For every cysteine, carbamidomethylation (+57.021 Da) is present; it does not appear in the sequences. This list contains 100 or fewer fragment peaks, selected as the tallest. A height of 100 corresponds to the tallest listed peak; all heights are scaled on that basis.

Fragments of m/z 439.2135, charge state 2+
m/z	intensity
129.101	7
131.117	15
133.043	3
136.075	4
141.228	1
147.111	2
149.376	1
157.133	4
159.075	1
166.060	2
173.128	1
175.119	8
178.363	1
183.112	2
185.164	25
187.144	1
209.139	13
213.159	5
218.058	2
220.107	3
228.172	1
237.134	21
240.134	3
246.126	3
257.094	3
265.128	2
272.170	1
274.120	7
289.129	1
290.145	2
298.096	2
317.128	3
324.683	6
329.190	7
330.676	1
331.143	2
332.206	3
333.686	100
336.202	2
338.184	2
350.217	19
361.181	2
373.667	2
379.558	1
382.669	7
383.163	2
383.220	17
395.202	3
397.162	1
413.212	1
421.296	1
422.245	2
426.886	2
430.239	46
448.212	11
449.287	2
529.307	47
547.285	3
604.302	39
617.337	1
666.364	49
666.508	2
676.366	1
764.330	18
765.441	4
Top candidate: LCGVSADR (0.99)
Formula: C34H60N12O13S | Monoisotopic mass: 876.4124 Da | Error: +0.1 ppm | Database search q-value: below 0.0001 | Protein match: tRNA (32-2'-O)-methyltransferase regulator THADA (CELE_Y92H12A.5, W6RTG0) | Position in protein: 673-680 | Taxon: Caenorhabditis elegans | Residues whose order the peaks leave open: none
Assigned peaks: y6 at 604.302, y7 at 764.330, y4 at 448.212, y1 at 175.119, b2 at 274.120, y7^2 at 382.669, y5 at 547.285, a2 at 246.126, Imm-C(cam) at 133.043, b3 at 331.143, y2 at 290.145, y3 at 361.181, y7-H2O^2 at 373.667

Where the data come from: Source organism: Caenorhabditis elegans. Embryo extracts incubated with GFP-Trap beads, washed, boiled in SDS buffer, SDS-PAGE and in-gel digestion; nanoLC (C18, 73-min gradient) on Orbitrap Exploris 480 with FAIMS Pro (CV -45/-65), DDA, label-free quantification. Experimental condition: material: embryos; treatment: heat stress (26 °C); extract: GFP-Trap immunoprecipitation. Proteins were proteolysed with trypsin. Which instrument and fragmentation? Orbitrap Exploris 480 and HCD.